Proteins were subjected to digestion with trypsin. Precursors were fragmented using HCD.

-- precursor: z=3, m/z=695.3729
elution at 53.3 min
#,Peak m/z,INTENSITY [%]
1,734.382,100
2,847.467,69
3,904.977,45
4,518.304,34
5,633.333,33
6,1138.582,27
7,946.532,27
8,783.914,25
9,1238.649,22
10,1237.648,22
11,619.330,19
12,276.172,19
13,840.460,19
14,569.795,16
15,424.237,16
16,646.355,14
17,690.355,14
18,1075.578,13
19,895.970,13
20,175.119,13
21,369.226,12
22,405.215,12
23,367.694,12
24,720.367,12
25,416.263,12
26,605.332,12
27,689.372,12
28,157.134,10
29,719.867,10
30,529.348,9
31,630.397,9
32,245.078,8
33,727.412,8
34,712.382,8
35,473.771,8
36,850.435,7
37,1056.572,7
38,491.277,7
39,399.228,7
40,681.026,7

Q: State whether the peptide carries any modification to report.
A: No, there is none to report.

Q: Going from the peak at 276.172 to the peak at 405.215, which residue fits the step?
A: The distance between the peaks is 129.043, which fits the residue mass of glutamate (E), 129.043.

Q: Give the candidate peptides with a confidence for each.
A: FKEIKEAYEVLTDSQKR
Certainty: 99%

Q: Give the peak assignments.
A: y_6 734.382, y_7 847.467, y_15^2 904.977, b_4 518.304, y_5 633.333, b_9 1138.582, y_8 946.532, b_13^2 783.914, y_10 1238.649, b_10 1237.648, b_10^2 619.330, b_2 276.172, y_14^2 840.460, b_9^2 569.795, y_7^2 424.237, y_16^3 646.355, y_9 1075.578, y_15-18^2 895.970, y_1 175.119, b_3 405.215, y_6^2 367.694, y_12^2 M+1 720.367, prec-18^3 689.372, y_12^2 719.867, y_8^2 473.771